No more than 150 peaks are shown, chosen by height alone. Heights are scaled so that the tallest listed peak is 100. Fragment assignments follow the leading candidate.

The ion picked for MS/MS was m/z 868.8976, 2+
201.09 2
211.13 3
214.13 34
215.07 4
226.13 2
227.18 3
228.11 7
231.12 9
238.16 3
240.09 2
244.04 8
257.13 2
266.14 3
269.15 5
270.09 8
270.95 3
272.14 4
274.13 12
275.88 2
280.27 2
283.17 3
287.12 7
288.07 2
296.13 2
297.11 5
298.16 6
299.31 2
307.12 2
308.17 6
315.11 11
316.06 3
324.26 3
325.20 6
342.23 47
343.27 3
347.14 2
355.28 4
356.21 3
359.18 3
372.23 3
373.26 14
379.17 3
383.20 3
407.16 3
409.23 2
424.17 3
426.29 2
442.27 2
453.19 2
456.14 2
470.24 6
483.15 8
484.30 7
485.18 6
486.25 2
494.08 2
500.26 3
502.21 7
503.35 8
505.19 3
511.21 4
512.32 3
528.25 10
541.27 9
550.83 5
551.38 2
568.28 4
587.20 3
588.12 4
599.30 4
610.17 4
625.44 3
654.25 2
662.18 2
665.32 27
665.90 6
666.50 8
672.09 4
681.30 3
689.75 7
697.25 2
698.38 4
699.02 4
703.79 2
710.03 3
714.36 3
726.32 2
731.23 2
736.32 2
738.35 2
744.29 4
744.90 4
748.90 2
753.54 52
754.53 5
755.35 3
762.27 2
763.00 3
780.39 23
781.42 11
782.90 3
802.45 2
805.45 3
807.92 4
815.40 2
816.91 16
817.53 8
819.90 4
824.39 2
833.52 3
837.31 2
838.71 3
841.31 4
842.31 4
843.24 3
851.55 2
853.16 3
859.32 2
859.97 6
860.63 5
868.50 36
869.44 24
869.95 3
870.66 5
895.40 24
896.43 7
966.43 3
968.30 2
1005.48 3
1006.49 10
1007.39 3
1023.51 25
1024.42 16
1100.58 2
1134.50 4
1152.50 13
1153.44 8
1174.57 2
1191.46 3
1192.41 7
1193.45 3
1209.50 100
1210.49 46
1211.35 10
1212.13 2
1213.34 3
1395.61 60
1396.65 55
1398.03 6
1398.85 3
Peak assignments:
- 214.13: b_2
- 257.13: y_2-NH3
- 274.13: y_2
- 325.20: b_3-NH3
- 342.23: b_3
- 355.28: y_3-H2O
- 373.26: y_3
- 500.26: a_4
- 502.21: y_4
- 511.21: b_4-NH3
- 528.25: b_4
- 568.28: b_5-NH3
- 665.32: y_5
- 697.25: b_6-NH3
- 714.36: b_6
- 753.54: y_12-H2O^2
- 780.39: y_6
- 781.42: y_6 iso1
- 824.39: b_7-H2O
- 895.40: y_7
- 896.43: y_7 iso1
- 1005.48: y_8-H2O
- 1006.49: y_8-NH3
- 1007.39: y_8-NH3 iso1
- 1023.51: y_8
- 1024.42: y_8 iso1
- 1134.50: y_9-H2O
- 1152.50: y_9
- 1153.44: y_9 iso1
- 1209.50: y_10
- 1210.49: y_10 iso1
- 1395.61: y_11
- 1396.65: y_11 iso1
Peptide call: NVQWGEQDDYEVVR - 99%
PTMs: none
Elemental formula: C75H109N21O27
Calculated mass: 1735.7802 Da
Intensity explained: 56%
Observed mass: 1735.781 Da
Peptide ends: one end was not made by the enzyme
Residues whose order the peaks leave open: N1-V2, V13-R14

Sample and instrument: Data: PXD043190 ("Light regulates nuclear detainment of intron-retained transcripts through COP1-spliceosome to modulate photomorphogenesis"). The sample was taken from Arabidopsis thaliana. The sample: genotype: DCS6 overexpression (YFP tag); treatment: immunoprecipitation bait DCS6 (YFP tag). Proteins were subjected to digestion with trypsin. The fragmentation method was HCD, and the measurements were made on Orbitrap Fusion. Fragments were measured at unit resolution, so match them within 0.5 m/z.